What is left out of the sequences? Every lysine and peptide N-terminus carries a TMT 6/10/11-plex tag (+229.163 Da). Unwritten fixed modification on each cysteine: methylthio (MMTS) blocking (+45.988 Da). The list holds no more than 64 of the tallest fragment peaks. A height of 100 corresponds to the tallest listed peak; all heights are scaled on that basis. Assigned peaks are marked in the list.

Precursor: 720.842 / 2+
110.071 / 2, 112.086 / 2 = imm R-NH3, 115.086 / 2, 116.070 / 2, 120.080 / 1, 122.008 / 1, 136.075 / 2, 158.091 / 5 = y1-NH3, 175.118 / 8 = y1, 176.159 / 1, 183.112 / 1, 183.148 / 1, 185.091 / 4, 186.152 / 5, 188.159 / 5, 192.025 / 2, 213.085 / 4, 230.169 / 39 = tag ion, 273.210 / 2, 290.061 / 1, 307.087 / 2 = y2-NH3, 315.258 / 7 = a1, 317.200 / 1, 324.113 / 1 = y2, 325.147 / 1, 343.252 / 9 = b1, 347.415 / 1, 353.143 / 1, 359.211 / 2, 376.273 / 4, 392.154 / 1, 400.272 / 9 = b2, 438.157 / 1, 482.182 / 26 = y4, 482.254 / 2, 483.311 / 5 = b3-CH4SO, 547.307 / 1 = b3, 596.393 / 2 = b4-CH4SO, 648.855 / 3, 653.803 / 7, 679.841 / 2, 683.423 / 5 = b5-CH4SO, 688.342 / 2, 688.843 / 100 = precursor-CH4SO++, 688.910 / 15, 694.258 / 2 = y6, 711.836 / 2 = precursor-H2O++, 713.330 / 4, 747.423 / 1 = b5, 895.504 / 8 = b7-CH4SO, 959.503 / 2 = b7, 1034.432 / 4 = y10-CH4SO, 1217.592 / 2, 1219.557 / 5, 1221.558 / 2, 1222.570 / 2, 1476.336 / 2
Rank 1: LGM[Oxidation]LSPDGTCR (secure)
Formula: C55[13C]4H102N15[15N]O19S3
Theoretical neutral mass: 1439.6774 Da
Cleavages seen: 7 of 10
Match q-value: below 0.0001

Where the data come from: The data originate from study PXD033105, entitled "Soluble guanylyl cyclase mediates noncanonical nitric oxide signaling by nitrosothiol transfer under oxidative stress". Species listed for the study: Mus musculus and Rattus norvegicus. The peptides come from proteins digested with trypsin. MS instrument: Q Exactive HF.